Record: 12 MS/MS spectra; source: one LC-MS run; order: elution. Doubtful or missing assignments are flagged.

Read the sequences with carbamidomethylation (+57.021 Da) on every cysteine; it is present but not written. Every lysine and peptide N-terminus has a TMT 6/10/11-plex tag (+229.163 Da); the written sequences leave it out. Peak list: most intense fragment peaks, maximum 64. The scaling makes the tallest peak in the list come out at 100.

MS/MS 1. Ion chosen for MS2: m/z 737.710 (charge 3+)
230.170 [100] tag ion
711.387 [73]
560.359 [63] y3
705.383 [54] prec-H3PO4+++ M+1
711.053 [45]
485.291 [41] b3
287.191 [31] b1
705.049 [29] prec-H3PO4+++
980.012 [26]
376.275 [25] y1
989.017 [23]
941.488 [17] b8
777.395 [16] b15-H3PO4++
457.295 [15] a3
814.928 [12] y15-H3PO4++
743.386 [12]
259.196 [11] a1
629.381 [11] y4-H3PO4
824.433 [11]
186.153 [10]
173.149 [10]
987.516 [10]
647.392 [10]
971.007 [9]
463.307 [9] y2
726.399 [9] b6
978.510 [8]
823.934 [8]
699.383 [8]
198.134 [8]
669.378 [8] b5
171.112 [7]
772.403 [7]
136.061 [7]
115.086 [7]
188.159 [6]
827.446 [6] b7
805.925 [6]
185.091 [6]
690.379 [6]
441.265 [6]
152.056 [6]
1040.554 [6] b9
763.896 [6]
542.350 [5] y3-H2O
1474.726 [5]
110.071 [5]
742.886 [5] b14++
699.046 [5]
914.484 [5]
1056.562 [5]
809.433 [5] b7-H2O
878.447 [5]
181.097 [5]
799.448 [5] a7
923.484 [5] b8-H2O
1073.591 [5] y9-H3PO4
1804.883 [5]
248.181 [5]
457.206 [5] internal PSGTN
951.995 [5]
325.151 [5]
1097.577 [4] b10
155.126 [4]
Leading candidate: GPTPSGTNVGSSGRS[Phospho]PSK
Match confidence: fairly confident
Lower-ranked matches: GPTPSGTNVGSS[Phospho]GRSPSK (doubtful)
Same sequence; the site is what is uncertain.
Calculated monoisotopic mass: 2210.1098 Da; Matched intensity: 56%; Stretches of unproven order: P2-T3, P4-S5, S11-R14

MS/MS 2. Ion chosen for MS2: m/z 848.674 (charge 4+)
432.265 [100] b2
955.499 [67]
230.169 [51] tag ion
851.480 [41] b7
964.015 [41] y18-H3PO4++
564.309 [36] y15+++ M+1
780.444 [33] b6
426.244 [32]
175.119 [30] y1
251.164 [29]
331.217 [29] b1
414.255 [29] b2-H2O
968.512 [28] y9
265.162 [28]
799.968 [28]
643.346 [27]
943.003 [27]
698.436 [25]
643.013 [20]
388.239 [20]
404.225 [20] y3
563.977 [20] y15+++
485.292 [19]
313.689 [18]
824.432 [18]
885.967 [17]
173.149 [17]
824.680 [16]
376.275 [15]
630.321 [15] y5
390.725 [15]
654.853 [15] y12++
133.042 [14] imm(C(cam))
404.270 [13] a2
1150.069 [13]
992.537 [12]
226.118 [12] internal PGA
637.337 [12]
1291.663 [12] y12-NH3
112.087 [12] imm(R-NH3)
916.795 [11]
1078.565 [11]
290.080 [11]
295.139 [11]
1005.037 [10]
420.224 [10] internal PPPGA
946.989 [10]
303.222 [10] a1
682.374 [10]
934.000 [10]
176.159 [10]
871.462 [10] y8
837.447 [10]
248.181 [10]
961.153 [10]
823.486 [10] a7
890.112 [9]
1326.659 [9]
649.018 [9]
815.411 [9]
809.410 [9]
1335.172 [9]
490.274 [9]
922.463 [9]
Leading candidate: TTPPPGAQCEVPAS[Phospho]PQRPSRPGALPEQTR
Match confidence: fairly confident
Calculated monoisotopic mass: 3390.6707 Da; Matched intensity: 47%; Stretches of unproven order: P3-G6, Q8-S14, P15-R17, P18-R20, G22-L24, P25-E26, Q27-T28

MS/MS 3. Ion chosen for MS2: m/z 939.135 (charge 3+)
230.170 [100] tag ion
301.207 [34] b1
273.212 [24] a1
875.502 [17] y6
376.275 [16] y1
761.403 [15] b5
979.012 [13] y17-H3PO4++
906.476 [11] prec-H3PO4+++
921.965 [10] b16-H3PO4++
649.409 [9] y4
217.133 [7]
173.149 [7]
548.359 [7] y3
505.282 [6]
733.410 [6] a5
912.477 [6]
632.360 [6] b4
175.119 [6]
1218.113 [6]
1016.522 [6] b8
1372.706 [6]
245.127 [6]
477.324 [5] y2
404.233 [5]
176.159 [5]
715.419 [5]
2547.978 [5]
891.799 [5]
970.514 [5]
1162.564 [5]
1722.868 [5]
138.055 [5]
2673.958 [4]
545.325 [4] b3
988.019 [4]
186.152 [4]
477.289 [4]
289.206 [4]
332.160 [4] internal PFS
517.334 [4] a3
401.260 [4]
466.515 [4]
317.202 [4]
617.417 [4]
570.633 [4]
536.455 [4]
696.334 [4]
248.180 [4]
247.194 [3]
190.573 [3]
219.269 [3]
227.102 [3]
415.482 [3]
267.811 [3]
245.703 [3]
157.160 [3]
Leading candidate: APFSEPGTTSTQRPSS[Phospho]PETATK
Match confidence: leaning
Lower-ranked matches: APFSEPGTTSTQRPS[Phospho]SPETATK (doubtful); APFSEPGTTS[Phospho]TQRPSSPETATK (doubtful)
Same sequence; the site is what is uncertain.

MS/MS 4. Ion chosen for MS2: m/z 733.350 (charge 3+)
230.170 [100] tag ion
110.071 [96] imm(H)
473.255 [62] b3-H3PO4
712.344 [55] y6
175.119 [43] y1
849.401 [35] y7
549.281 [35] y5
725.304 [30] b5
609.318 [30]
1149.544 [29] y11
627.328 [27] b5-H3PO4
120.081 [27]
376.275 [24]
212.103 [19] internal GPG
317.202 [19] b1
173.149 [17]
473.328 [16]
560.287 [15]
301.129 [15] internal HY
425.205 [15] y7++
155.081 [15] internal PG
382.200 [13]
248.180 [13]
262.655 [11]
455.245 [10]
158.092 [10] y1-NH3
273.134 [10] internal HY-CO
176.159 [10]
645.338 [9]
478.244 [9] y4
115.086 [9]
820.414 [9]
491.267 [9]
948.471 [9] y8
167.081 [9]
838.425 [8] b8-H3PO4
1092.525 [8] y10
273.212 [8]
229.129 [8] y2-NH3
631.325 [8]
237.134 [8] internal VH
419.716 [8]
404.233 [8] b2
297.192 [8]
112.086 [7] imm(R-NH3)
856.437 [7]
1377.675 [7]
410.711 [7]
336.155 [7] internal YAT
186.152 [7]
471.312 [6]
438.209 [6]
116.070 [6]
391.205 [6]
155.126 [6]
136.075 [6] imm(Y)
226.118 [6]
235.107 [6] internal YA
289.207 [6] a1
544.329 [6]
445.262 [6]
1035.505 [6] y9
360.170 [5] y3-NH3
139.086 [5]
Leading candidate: SSS[Phospho]PGPGGLGGSVHYATMAR
Match confidence: confident
Calculated monoisotopic mass: 2197.0190 Da; Matched intensity: 68%; Stretches of unproven order: S3-G5, P6-L9, T17-A19

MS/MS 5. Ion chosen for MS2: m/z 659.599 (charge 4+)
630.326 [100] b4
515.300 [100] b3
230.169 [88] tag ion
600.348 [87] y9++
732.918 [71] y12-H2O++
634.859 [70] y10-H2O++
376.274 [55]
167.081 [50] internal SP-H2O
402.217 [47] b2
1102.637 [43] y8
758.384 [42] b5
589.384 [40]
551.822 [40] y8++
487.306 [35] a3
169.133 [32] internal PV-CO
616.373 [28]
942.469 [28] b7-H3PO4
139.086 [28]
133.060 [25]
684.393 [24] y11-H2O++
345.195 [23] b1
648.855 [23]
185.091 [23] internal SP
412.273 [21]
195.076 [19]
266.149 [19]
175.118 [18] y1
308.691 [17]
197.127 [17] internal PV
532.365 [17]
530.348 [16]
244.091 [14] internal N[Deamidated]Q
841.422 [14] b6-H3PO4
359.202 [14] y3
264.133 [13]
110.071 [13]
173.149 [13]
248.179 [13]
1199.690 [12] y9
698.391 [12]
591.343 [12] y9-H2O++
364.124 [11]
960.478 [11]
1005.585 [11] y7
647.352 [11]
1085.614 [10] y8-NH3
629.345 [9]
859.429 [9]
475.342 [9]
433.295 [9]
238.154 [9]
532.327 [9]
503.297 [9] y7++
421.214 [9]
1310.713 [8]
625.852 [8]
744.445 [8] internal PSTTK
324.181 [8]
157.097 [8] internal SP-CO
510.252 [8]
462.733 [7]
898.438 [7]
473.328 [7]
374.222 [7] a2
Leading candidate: DGLN[Deamidated]QT[Phospho]TIPVSPPSTTKPSR
Match confidence: fairly confident
Calculated monoisotopic mass: 2634.3672 Da; Matched intensity: 67%; Stretches of unproven order: T6-S11, S14-K17, P18-S19

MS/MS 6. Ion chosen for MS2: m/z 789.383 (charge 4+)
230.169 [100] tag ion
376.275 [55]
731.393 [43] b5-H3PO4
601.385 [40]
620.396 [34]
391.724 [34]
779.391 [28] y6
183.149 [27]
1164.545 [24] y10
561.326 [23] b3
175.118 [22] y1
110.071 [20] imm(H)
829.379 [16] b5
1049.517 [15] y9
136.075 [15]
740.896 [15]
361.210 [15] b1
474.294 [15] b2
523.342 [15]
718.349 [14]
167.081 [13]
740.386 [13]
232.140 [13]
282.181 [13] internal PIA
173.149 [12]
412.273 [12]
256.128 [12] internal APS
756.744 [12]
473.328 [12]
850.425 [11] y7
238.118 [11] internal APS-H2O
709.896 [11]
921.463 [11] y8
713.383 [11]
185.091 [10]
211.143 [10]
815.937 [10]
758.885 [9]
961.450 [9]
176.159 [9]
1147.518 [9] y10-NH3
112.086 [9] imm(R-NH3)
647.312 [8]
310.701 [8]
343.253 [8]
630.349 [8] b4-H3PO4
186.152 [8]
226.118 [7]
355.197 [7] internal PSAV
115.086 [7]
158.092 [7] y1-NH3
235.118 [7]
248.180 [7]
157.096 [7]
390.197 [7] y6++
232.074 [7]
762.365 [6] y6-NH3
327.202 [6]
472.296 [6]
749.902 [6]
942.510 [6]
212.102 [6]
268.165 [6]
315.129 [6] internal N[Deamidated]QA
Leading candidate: MLSS[Phospho]TPPTPIACAPSAVN[Deamidated]QAAPHQQNR
Match confidence: fairly confident
Calculated monoisotopic mass: 3153.4940 Da; Matched intensity: 45%; Stretches of unproven order: S4-T5, P6-V17, P22-N26

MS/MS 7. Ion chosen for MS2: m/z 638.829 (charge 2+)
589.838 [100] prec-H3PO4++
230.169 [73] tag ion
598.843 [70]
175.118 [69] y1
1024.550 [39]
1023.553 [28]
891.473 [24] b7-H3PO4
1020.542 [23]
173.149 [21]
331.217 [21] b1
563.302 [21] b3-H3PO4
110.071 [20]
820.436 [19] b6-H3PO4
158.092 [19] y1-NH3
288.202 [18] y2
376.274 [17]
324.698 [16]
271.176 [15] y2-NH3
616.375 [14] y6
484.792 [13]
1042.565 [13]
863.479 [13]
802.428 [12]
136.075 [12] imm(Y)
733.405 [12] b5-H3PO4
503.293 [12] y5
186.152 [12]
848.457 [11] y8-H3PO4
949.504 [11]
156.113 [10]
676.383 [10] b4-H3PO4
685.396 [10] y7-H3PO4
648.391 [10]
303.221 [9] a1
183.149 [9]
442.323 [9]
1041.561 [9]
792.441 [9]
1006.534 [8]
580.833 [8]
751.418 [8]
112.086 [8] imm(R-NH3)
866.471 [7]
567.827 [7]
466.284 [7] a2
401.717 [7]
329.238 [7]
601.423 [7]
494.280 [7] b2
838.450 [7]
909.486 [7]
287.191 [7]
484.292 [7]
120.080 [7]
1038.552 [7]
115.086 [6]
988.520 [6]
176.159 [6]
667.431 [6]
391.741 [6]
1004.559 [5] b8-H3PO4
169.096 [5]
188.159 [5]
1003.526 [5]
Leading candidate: TYS[Phospho]LGSALR
Match confidence: confident
Calculated monoisotopic mass: 1275.6427 Da; Matched intensity: 49%; Stretches of unproven order: G5-A7

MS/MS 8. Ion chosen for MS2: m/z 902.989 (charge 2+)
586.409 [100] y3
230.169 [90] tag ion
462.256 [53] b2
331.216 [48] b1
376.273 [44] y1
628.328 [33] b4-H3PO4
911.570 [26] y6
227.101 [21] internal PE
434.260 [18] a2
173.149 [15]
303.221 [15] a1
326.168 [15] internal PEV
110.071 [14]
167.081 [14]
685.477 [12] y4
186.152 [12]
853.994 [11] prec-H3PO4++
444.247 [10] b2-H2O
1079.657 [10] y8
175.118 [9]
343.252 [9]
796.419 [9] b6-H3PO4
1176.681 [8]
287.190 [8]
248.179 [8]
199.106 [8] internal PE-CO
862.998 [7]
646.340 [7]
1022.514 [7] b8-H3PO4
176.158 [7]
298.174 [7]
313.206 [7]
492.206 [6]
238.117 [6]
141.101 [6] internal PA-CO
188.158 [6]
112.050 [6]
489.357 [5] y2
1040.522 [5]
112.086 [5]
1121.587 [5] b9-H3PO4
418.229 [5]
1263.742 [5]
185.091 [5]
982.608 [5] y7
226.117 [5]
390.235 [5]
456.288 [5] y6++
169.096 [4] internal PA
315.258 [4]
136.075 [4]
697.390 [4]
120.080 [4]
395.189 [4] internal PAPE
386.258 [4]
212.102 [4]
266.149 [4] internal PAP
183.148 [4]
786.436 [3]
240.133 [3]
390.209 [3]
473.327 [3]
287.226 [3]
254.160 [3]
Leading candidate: TMPS[Phospho]PAPEVPLK
Match confidence: confident
Calculated monoisotopic mass: 1803.9612 Da; Matched intensity: 71%; Stretches of unproven order: P3-S4, P7-E8

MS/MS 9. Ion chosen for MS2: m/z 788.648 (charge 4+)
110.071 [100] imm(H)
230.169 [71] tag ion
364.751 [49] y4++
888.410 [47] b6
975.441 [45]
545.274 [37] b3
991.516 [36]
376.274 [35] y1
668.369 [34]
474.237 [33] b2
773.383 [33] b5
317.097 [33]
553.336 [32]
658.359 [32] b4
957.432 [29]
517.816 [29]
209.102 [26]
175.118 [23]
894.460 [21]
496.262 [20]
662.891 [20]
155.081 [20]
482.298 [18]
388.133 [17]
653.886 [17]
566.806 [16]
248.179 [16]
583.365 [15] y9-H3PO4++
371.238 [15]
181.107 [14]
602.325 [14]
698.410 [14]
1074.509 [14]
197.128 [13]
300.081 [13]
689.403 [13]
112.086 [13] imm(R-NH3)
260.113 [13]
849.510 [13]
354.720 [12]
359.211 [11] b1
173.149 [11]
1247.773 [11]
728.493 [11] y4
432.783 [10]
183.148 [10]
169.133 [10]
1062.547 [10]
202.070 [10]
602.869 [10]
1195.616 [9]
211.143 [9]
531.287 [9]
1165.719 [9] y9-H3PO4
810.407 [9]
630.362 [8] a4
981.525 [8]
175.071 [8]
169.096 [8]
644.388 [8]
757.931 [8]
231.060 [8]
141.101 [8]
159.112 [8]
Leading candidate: EDALDDNVSSSSVHDSPLASS[Phospho]PVRK isolated at M+1
Match confidence: tentative
Lower-ranked matches: EDALDDNVSSSSVHDSPLAS[Phospho]SPVRK isolated at M+1 (doubtful)
Same sequence; the site is what is uncertain.

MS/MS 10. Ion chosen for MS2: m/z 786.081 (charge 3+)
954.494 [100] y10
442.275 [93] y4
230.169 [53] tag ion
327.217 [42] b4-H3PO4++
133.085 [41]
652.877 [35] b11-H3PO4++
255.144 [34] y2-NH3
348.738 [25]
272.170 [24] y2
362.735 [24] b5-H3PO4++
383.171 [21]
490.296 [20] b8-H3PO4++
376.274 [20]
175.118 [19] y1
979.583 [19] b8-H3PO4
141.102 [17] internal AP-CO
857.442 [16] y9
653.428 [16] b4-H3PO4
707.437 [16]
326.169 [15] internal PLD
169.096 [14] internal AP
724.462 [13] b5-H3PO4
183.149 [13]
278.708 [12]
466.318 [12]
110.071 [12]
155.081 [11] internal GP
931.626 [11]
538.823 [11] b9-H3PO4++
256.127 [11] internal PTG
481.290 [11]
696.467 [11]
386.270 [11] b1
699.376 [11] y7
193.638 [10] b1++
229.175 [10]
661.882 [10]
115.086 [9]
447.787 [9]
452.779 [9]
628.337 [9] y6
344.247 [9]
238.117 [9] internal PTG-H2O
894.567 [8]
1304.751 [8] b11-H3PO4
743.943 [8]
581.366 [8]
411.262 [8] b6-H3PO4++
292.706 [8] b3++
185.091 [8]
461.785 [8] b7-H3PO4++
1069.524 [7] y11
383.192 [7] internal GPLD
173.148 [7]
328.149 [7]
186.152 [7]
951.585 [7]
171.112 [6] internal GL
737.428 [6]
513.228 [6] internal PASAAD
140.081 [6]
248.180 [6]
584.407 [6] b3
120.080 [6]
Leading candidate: RVVS[Phospho]APTGPLDPASAADGLPR
Match confidence: fairly confident
Calculated monoisotopic mass: 2355.2151 Da; Matched intensity: 67%; Stretches of unproven order: S4-L10, A13-S14, A16-D17, G18-L19

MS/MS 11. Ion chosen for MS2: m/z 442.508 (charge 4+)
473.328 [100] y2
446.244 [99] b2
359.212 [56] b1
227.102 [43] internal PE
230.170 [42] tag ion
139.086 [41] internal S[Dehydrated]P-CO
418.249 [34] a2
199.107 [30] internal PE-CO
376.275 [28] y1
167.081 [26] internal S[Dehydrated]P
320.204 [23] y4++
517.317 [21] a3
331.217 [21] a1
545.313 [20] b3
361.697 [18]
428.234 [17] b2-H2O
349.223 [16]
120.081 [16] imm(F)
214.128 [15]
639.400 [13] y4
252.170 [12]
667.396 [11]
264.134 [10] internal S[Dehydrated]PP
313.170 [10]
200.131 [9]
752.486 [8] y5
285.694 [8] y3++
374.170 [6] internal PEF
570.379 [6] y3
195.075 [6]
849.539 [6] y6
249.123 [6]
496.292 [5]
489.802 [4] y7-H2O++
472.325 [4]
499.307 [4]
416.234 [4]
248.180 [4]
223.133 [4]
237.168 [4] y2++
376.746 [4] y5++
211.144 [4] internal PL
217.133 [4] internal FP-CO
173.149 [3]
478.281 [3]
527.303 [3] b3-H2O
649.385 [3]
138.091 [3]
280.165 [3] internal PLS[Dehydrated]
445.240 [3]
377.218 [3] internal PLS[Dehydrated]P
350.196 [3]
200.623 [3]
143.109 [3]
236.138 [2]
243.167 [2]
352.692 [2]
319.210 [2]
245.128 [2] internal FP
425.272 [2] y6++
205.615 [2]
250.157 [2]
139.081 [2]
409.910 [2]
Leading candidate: ESVPEFPLS[Dehydrated]PPK
Match confidence: fairly confident
Calculated monoisotopic mass: 1766.0020 Da; Matched intensity: 80%; Stretches of unproven order: P4-F6

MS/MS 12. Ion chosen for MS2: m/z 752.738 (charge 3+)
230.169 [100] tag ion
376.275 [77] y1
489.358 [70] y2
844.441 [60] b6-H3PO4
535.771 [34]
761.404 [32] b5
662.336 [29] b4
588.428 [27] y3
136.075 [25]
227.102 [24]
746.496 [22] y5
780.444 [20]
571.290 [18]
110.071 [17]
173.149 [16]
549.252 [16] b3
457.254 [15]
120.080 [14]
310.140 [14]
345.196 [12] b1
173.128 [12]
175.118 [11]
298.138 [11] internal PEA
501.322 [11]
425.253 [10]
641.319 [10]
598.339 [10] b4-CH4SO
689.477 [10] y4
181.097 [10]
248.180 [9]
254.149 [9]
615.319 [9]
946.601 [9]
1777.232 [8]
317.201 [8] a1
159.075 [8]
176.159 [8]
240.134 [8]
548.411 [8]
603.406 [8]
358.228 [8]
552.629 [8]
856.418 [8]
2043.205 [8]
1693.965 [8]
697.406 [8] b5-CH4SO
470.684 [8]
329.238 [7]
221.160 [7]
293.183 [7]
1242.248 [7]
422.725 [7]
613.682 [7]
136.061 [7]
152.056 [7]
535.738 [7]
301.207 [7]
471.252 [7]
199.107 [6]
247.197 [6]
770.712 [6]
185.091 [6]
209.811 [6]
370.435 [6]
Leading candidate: DM[Oxidation]GLVT[Phospho]PEAASLGTVIK
Match confidence: confident
Calculated monoisotopic mass: 2255.1890 Da; Matched intensity: 49%; Stretches of unproven order: M2-G3, T6-L12

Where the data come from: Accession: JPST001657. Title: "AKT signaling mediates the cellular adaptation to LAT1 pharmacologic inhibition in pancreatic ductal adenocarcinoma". Taxonomy: Homo sapiens. The study asks how pancreatic cancer cells adapt to pharmacologic inhibition of the amino acid transporter LAT1. MIA PaCa-2 cells were treated with the LAT1 inhibitor JPH203, and a second experiment combined it with the AKT inhibitor MK-2206. Each experiment is one TMT-multiplexed set: the phosphoproteomics set was enriched by IMAC and run as several fractions, and the combination set was run as two runs. The digestion used trypsin. These spectra were measured on Q Exactive.